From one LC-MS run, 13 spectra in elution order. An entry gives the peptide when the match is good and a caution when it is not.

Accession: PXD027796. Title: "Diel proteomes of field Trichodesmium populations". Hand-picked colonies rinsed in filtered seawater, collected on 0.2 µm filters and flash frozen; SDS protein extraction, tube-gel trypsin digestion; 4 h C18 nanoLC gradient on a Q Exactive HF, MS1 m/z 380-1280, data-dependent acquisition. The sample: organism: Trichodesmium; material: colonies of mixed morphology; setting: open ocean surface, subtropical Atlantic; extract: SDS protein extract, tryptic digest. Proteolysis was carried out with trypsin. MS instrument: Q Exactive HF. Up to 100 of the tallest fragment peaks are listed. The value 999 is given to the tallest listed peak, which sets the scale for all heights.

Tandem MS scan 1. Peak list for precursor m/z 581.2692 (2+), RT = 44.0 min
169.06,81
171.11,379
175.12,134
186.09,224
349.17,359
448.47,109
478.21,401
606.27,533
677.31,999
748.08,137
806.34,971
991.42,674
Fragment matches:
y1 175.12
y2 349.17
y3 478.21
y4 606.27
y5 677.31
y6 806.34
y8 991.42
b2 171.11
int GQ 186.09
First choice: GLGQEAQEC[+71.0371]R [probable, 90%]
Theoretical neutral mass: 1160.5244 Da

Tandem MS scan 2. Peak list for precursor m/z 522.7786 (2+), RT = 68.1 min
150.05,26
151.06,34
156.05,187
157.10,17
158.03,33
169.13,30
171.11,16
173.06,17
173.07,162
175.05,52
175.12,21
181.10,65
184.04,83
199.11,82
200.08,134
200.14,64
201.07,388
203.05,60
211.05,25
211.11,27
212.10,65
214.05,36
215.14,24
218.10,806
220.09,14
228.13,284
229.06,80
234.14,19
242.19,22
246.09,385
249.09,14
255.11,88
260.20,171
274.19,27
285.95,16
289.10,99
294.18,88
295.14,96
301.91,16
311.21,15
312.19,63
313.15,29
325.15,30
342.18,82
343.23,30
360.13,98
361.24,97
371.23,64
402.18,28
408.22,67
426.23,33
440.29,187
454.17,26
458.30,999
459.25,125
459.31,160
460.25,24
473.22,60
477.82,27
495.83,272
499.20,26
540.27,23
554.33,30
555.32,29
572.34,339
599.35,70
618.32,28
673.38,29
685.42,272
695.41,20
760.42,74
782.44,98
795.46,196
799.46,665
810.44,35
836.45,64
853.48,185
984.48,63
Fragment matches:
y2 260.20
y3 361.24
y4 458.30
y5 572.34
y6 685.42
y7 799.46
b2 246.09
b3 360.13
b4 473.22
y2-H2O 242.19
y3-H2O 343.23
y4-H2O 440.29
y5-H2O 554.33
y5-NH3 555.32
y7-NH3 782.44
a2 218.10
int PT-CO 171.11
int PT-H2O 181.10
int PT 199.11
int NL-CO 200.14
int NP 212.10
int TL 215.14
int NL 228.13
int C[+71.0371]N 289.10
int PTL-H2O 294.18
int NPT-H2O 295.14
int PTL 312.19
int NPT 313.15
int NLN 342.18
int C[+71.0371]NL 402.18
int LNPT 426.23
First choice: AC[+71.0371]NLNPTLK [favoured, 75%]

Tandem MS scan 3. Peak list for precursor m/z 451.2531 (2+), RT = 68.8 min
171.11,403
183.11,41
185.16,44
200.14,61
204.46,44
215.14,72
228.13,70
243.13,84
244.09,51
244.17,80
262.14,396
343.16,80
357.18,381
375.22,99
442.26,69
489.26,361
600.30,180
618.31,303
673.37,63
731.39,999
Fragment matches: -
First choice: no reliable match

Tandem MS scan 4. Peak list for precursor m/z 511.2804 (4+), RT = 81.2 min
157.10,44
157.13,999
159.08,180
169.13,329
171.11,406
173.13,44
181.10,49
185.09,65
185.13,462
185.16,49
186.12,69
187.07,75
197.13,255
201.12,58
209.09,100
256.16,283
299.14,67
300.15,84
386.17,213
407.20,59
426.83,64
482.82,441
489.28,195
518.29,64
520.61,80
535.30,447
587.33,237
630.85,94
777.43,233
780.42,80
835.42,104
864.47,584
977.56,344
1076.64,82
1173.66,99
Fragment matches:
y5 535.30
y8 777.43
y9 864.47
y10 977.56
y10++ 489.28
y12 1173.66
y12++ 587.33
y13++ 630.85
b2 185.13
b3 256.16
y17-H2O++ 835.42
a2 157.13
int PS-CO 157.10
int PV-CO 169.13
int AV 171.11
int LS-CO 173.13
int PS 185.09
int GK 186.12
int PV 197.13
int LS 201.12
int PSN 299.14
int AVE 300.15
int PSNS 386.17
First choice: AIAVEPSNSPVLSGGKPGPHK [probable, 90%]
Theoretical neutral mass: 2041.0956 Da

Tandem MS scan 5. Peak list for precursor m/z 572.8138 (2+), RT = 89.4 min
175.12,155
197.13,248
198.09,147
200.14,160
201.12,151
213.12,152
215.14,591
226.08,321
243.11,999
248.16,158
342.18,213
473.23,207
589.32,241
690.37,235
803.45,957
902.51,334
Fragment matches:
y5 589.32
y6 690.37
y7 803.45
y8 902.51
b2 243.11
b3 342.18
y2-H2O 200.14
y2-NH3 201.12
b2-NH3 226.08
int LT-H2O 197.13
int LT 215.14
int LTED[+14.0157] 473.23
First choice: NQVLTED[+14.0157]LAK [outside chance, 25%]; or NQVLTE[+14.0157]DLAK [outside chance, 15%]

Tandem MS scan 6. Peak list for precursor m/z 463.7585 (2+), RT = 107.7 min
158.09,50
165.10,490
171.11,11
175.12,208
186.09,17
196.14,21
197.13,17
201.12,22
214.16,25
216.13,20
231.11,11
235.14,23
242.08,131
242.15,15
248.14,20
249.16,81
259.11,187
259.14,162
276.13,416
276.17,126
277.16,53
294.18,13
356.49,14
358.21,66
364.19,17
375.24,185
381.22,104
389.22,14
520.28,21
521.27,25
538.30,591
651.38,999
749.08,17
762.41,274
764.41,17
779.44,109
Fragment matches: -
First choice: no confident match

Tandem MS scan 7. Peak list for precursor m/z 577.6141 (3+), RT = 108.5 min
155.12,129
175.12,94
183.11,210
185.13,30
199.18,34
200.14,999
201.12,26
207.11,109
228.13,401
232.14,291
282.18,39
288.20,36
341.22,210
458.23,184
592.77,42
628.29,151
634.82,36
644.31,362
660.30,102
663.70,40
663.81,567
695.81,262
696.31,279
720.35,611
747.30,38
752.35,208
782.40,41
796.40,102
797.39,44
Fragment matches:
y1 175.12
y2 232.14
y4 458.23
y5 644.31
b2 228.13
a2 200.14
First choice: NLQAAGMERDWPEGR via the M+1 peak [outside chance, 35%]

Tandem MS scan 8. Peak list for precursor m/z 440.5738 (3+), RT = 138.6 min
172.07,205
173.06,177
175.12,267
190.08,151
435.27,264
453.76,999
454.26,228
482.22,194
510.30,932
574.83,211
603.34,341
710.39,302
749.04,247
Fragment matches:
y1 175.12
y7++ 453.76
y8++ 510.30
y9++ 574.83
b2 172.07
First choice: NGEITVREFVR [probable, 85%]
Theoretical neutral mass: 1318.6993 Da

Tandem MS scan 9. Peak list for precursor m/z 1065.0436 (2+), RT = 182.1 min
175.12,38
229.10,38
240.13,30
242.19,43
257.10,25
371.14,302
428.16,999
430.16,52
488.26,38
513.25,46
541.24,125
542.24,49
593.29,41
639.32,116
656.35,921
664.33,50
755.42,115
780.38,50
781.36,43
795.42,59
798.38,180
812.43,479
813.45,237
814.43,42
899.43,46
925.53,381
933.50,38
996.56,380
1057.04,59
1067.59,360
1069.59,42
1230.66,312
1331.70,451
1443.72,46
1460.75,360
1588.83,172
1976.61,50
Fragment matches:
y1 175.12
y5 488.26
y7 656.35
y8 755.42
y9 812.43
y10 925.53
y11 996.56
y12 1067.59
y13 1230.66
y14 1331.70
y15 1460.75
y16 1588.83
b2 257.10
b3 371.14
b4 428.16
b5 541.24
b7 798.38
b8 899.43
y7-NH3 639.32
y9-NH3 795.42
y15-NH3 1443.72
b7-H2O 780.38
b7-NH3 781.36
a2 229.10
a5 513.25
int LK 242.19
First choice: C[+39.9949]LNGLKETYAALGVPAGNAAR [favoured, 75%]

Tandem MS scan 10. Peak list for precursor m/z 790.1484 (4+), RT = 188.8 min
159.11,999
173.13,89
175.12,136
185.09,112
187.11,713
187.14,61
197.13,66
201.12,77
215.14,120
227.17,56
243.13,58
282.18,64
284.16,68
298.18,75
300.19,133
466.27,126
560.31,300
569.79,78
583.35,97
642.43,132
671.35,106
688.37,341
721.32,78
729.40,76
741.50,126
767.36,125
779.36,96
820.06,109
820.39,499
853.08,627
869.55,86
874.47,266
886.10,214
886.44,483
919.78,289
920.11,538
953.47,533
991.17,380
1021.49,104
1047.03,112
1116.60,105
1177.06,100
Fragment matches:
y1 175.12
y5 560.31
y6 688.37
y8 874.47
y10 1116.60
y28+++ 953.47
y29+++ 991.17
b2 187.11
b3 300.19
b21++ 1021.49
y6-NH3 671.35
b3-H2O 282.18
b24-H2O++ 1177.06
a2 159.11
int LS-CO 173.13
int PS 185.09
int LS 201.12
int LE-CO 215.14
int LE 243.13
First choice: SVLSTTVASADLAGRFPSGSDLESVQGSLQR + a sodium ion in place of a proton (+21.982 Da) (site open) [uncertain, 40%]

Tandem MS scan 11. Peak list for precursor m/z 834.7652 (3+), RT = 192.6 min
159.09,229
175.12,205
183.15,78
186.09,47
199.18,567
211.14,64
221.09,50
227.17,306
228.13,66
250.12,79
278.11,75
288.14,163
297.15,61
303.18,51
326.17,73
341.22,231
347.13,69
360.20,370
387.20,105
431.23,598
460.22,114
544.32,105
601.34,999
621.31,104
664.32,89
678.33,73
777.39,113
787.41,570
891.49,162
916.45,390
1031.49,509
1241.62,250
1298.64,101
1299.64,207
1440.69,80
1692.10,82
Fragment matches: -
First choice: no confident match

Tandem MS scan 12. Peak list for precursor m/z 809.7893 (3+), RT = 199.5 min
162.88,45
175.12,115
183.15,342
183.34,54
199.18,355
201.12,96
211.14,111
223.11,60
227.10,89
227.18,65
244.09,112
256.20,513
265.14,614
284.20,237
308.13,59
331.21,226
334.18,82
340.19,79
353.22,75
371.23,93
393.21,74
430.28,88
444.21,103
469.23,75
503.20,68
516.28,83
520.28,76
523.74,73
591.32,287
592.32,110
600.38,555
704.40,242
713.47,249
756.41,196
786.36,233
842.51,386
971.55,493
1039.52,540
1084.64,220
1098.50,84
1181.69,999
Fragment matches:
y1 175.12
y3 331.21
y4 430.28
y6 600.38
y7 713.47
y8 842.51
y9 971.55
y10 1084.64
y11 1181.69
b3 371.23
b6 704.40
b3-H2O 353.22
b4-H2O 516.28
int PI-CO 183.15
int VT 201.12
int PI 211.14
int AGD 244.09
int IVA 284.20
int YGI 334.18
int PIE 340.19
int PIEE 469.23
First choice: [+57.0215]-LVTYGIVAGDVTPIEEIGLVGVR [favoured, 70%]

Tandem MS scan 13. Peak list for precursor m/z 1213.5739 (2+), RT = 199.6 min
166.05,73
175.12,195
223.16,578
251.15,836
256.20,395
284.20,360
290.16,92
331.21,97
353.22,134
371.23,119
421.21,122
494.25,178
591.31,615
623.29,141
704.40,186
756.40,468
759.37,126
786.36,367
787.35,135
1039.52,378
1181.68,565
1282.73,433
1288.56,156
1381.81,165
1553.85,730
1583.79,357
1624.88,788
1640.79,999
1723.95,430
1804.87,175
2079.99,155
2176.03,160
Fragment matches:
y1 175.12
y9 1039.52
y14 1640.79
y18 2176.03
b2 251.15
b4 494.25
b5 623.29
b6 786.36
b10 1288.56
b3-H2O 290.16
a2 223.16
First choice: HLGWEYPEFEVPPDALSHFR [probable, 85%]
Theoretical neutral mass: 2425.1491 Da